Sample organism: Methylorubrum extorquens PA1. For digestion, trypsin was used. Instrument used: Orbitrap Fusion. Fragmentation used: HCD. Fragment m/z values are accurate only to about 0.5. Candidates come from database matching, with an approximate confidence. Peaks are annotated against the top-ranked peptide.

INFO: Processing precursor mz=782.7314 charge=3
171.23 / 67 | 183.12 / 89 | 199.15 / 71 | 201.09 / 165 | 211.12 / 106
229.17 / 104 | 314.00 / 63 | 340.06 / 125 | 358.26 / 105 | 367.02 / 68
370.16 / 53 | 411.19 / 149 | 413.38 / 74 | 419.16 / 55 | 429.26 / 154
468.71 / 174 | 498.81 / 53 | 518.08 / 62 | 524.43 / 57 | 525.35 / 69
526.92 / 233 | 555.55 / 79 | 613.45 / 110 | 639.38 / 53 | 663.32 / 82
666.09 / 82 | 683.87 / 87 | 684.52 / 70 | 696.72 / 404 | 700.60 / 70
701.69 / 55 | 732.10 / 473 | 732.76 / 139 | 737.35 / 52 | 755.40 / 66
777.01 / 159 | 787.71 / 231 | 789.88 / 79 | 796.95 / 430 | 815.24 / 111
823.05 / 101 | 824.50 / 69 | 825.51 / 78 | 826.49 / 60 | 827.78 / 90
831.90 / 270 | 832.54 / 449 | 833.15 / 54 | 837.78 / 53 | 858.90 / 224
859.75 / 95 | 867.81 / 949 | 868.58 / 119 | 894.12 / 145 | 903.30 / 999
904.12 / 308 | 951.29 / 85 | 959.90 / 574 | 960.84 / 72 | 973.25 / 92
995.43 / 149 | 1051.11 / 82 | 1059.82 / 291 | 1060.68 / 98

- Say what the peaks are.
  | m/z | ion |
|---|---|
| 201.09 | a2 |
| 211.12 | b2-18 |
| 229.17 | b2 |
| 340.06 | b3-18 |
| 358.26 | b3 |
| 411.19 | b4-18 or y3-17 |
| 429.26 | b4 |
| 468.71 | y8(2+) |
| 526.92 | b11(2+) |
| 613.45 | b6 |
| 684.52 | b7 |
| 696.72 | y12(2+) or b14-18(2+) |
| 732.10 | y13(2+) |
| 737.35 | b8-18 |
| 755.40 | b8 |
| 777.01 | p-18(3+) |
| 823.05 | y15-18(2+) |
| 831.90 | y15(2+) |
| 867.81 | y16(2+) |
| 894.12 | y17-18(2+) |
| 903.30 | y17(2+) |
| 959.90 | b19(2+) or y18(2+) |
| 995.43 | y19(2+) |
| 1059.82 | y20(2+) |

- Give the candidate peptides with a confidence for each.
  EVEALAAAEAPQDDTPRPGRPR
Reliability: 0.99
Next best: none

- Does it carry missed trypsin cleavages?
  No site was missed.

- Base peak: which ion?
  The signal at m/z 903.30 is annotated y17(2+): the last 17 residues (AAAEAPQDDTPRPGRPR), charge 2+.